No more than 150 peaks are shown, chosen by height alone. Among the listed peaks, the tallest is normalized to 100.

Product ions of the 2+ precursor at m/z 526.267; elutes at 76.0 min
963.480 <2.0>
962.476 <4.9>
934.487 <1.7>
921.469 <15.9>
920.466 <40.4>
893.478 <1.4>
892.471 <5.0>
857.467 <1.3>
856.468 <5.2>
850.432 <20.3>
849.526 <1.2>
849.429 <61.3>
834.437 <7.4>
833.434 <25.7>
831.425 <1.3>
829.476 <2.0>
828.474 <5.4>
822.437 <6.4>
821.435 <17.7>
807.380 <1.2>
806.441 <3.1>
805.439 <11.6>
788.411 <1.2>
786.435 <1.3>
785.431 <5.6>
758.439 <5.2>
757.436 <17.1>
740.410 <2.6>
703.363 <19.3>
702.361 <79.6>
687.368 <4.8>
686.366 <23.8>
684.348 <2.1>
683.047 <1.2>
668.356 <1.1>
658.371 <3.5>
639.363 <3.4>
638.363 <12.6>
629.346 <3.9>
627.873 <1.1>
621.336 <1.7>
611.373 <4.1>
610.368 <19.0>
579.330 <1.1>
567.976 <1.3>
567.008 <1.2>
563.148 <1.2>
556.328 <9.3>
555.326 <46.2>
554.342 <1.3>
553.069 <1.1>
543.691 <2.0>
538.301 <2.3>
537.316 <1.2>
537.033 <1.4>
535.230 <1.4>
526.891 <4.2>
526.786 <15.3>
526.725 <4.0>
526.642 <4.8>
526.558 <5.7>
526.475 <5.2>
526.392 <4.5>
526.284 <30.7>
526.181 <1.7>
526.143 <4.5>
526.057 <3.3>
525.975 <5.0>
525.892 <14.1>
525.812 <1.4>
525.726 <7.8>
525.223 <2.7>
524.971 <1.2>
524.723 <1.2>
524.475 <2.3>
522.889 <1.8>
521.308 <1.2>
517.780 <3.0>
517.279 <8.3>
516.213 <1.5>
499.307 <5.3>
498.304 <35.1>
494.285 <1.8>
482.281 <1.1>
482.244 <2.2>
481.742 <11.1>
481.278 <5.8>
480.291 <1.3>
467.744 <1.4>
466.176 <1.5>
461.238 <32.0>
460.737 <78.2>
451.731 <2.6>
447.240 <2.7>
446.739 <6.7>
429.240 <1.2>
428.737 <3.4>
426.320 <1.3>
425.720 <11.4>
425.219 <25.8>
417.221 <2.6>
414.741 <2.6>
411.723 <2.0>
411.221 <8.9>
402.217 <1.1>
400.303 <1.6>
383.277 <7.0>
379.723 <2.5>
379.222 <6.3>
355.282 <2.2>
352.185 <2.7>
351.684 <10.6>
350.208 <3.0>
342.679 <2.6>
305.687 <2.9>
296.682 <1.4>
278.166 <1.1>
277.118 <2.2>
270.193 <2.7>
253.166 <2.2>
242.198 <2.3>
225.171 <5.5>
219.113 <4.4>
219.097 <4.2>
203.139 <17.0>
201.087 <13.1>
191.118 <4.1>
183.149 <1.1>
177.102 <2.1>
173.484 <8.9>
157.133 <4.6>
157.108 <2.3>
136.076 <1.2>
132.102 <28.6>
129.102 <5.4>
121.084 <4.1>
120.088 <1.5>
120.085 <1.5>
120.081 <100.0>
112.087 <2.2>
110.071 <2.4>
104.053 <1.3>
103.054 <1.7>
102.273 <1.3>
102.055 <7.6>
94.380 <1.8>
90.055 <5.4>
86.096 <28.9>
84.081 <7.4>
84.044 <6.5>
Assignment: RLLDMGFEA
Reliability: very strong
PTMs: none
Calculated monoisotopic mass: 1050.5168 Da
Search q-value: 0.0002
From protein: ATP-dependent RNA helicase DDX55 (DDX55, Q8NHQ9)
Protein positions: 175-183
Annotated peaks: 120.081: imm(F), 498.304: b4, 86.096: imm(L/I), 833.434: b7, 686.366: b6, 201.087: y2-H2O, 805.439: a7, 481.742: b8++, 102.055: imm(E), 834.437: b7 isotope, 383.277: b3, 84.044: imm(E-H2O), 481.278: b4-NH3, 90.055: y1, 499.307: b4 isotope, 962.476: b8, 687.368: b6 isotope, 219.097: y2, 121.084: imm(F) isotope, 629.346: b5, 658.371: a6, 806.441: a7 isotope, 270.193: b2, 417.221: b7++, 242.198: a2, 253.166: b2-NH3, 482.244: b8++ isotope, 112.087: imm(R-NH3), 355.282: a3, 963.480: b8 isotope, 934.487: a8, 104.053: imm(M), 480.291: b4-H2O, 668.356: b6-H2O, 482.281: b4-NH3 isotope

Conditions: Sample source (organism): Homo sapiens. Sample conditions: run type: fraction series; strain: SK-N-MC expressing HLA-A*02:01; material: cells; health: Ewing sarcoma; treatment: interferon gamma; dose: 100 IU/mL; time: 24 h; extract: HLA class I peptides (bb7.2 immunoprecipitation); fraction: 5. Proteolytic digestion was not part of the sample preparation. Note that the data were acquired on Orbitrap Fusion with HCD fragmentation.